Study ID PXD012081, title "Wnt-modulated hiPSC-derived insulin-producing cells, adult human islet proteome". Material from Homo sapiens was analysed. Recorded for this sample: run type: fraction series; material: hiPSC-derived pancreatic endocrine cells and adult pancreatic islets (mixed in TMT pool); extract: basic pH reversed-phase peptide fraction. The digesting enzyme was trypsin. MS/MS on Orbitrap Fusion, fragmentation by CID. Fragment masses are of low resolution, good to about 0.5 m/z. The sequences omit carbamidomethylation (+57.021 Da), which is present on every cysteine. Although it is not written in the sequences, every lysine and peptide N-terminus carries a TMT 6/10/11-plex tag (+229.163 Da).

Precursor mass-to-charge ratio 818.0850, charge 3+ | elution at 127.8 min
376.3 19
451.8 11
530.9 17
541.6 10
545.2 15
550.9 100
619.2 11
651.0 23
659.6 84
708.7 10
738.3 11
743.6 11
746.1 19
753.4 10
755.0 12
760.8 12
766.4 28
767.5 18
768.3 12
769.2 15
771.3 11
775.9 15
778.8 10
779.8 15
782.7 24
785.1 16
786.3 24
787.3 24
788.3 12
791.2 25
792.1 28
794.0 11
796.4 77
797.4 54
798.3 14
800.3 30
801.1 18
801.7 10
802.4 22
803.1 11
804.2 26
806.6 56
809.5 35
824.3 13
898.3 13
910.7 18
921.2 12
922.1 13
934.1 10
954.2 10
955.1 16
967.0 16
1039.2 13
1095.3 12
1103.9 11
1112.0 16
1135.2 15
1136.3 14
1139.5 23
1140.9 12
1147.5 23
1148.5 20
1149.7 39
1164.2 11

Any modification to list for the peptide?
No modification to report.

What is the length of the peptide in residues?
Peptide length = 16 residues.

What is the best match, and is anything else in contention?
SKNNWNDVDDFNWLAR, 0.99

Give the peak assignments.
y6 806.6, y12^2 775.9, b4^2 451.8, b9^2 766.4, b15^2 1139.5, b7^2 or y5 659.6

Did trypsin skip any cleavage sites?
Missed after K2; count 1.